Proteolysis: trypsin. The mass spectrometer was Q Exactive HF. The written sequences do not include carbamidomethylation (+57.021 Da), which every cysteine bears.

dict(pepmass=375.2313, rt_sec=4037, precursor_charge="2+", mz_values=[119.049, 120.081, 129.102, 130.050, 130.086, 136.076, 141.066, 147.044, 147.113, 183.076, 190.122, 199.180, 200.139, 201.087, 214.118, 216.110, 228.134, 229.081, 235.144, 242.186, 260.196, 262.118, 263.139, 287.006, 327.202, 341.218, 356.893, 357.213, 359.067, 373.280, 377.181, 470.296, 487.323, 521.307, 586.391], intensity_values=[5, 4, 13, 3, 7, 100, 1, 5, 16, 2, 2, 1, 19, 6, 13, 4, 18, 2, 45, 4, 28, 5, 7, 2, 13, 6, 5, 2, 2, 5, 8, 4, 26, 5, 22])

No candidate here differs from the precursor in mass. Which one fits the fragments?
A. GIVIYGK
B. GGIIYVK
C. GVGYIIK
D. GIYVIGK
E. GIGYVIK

Option C, GVGYIIK.

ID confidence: high, 85%
Interpreted peaks: 129.102 is a2, 130.086 is y1-NH3, 136.076 is immonium Y, 147.113 is y1, 214.118 is b3, 242.186 is y2-H2O, 260.196 is y2, 373.280 is y3, 377.181 is b4